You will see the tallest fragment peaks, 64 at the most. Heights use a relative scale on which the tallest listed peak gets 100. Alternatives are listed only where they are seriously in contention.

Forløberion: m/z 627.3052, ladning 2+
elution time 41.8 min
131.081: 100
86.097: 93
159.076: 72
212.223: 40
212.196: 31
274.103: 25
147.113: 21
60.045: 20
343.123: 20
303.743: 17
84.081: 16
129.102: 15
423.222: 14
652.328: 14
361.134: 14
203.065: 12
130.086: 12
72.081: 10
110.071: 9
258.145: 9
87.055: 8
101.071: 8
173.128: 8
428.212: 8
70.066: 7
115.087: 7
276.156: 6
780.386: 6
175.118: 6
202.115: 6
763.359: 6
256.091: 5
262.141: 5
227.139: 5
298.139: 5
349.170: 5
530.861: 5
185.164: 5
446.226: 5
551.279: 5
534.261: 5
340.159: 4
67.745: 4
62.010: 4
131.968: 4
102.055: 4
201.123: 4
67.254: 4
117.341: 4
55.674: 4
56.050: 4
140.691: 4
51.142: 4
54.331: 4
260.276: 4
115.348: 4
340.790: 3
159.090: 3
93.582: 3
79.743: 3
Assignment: SADSIQTQFEK [confident]
Modified residues: none; Elemental formula: C53H84N14O21; Precursor mass error: +1.8 ppm; Explained intensity: 67%; Backbone bonds with an ion: 9 of 10; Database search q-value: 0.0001; Residues the ladder does not order: S1-A2
Marked peaks: 60.05 (a_1) | 84.08 (imm. K-NH3) | 86.10 (imm. L/I) | 101.07 (imm. Q) | 102.06 (imm. E) | 129.10 (y_1-H2O) | 130.09 (y_1-NH3) | 131.08 (a_2) | 147.11 (y_1) | 159.08 (b_2) | 173.13 (int(SI-CO)) | 201.12 (int(SI)) | 203.07 (int(DS)) | 256.09 (b_3-H2O) | 258.15 (y_2-H2O) | 274.10 (b_3) | 276.16 (y_2) | 343.12 (b_4-H2O) | 361.13 (b_4) | 423.22 (y_3) | 534.26 (y_4-NH3) | 551.28 (y_4) | 652.33 (y_5) | 763.36 (y_6-NH3) | 780.39 (y_6)

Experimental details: The biological material was derived from Fructobacillus tropaeoli. Enzyme: trypsin. Which instrument and fragmentation? Q Exactive HF and HCD.